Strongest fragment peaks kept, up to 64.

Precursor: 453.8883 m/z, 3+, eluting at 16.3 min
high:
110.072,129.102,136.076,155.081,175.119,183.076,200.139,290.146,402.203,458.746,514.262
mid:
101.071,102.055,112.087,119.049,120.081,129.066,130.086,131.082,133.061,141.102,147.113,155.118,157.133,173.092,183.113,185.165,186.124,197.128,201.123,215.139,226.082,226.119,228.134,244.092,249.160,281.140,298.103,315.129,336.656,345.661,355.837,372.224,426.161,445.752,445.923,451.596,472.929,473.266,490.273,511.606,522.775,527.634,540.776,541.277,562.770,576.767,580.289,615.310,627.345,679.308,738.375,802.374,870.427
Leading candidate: EADQLLERDDR
Confidence: very strong, 99%
Modifications: none; Elemental formula: C54H90N18O23; Calculated monoisotopic mass: 1358.6426 Da; Precursor mass error: +0.3 ppm; Explained intensity: 40%; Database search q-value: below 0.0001; Protein: Glucose-6-phosphate 1-dehydrogenase (zwf, B6ERV7); Location: 473-483; Protein's organism: Aliivibrio salmonicida; Neutral mass: 1358.643 Da; Order not fixed by the main ion series: E1-A2, R8-D9
Marked peaks: 101.071 [imm(Q)] | 102.055 [a1] | 112.087 [imm(R-NH3)] | 173.092 [a2] | 175.119 [y1] | 183.076 [b2-H2O] | 281.140 [y4(2+)] | 290.146 [y2] | 298.103 [b3-H2O] | 315.129 [int(ADQ)] | 336.656 [y5-H2O(2+)] | 345.661 [y5(2+)] | 402.203 [y6(2+)] | 426.161 [b4-H2O] | 458.746 [y7(2+)] | 514.262 [y8-NH3(2+)] | 522.775 [y8(2+)] | 580.289 [y9(2+)]

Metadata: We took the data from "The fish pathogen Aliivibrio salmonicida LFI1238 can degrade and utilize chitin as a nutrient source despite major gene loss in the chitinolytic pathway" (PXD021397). Source organism: Aliivibrio salmonicida LFI1238. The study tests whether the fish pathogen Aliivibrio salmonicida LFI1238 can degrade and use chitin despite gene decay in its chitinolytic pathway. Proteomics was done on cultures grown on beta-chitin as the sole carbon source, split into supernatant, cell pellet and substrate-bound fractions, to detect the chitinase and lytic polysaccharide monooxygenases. Cultures in minimal medium with 1% beta-chitin harvested at mid-exponential phase; supernatant, pellet and chitin-bound fractions; BugBuster lysis, TCA precipitation, short SDS-gel cleanup, in-gel trypsin digestion, C18 ZipTip; label-free LC-MS/MS on Q Exactive. Conditions of this sample: strain: LFI1238; medium: minimal medium with 1% beta-chitin as sole carbon source; time: mid-exponential phase. For digestion, trypsin was used. Acquisition: HCD on Q Exactive.